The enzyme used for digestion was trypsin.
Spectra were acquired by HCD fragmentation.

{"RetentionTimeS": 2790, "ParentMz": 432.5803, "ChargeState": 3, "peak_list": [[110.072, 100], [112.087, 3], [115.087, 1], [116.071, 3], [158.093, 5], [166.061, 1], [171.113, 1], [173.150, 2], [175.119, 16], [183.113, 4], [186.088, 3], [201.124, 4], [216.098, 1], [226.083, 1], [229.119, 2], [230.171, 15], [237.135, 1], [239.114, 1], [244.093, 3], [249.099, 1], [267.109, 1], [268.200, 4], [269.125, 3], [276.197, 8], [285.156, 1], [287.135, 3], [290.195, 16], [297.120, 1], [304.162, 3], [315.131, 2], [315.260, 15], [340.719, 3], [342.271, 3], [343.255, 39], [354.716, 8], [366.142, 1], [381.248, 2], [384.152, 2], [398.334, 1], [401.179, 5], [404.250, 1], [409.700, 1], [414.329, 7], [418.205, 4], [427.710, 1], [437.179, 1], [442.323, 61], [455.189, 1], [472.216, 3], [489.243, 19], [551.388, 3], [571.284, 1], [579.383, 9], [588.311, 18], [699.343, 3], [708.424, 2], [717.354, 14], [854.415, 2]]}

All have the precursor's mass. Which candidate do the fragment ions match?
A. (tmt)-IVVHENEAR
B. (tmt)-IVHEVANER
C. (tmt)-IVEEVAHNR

(tmt)-IVHEVANER, candidate B. The matched b and y ions number 7 for A, 15 for B and 5 for C.

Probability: 99%
Peak annotations:
110.07 → imm(H)
112.09 → imm(R-NH3)
158.09 → y1-NH3
171.11 → internal-VA
175.12 → y1
186.09 → internal-AN
201.12 → internal-EV-CO
216.10 → internal-NE-CO
226.08 → internal-NE-H2O
229.12 → internal-EV
230.17 → whole tag
237.14 → internal-VH
239.11 → internal-HE-CO
244.09 → internal-NE
249.10 → internal-HE-H2O
267.11 → internal-HE
285.16 → internal-VAN
287.14 → y2-NH3
290.20 → b3^2+
297.12 → internal-ANE-H2O
304.16 → y2
315.13 → internal-ANE
315.26 → a1
343.26 → b1
354.72 → b4^2+
401.18 → y3-NH3
404.25 → b5^2+
414.33 → a2
418.21 → y3
427.71 → y7^2+
442.32 → b2
472.22 → y4-NH3
489.24 → y4
551.39 → a3
571.28 → y5-NH3
579.38 → b3
588.31 → y5
699.34 → y6-H2O
708.42 → b4
717.35 → y6
854.42 → y7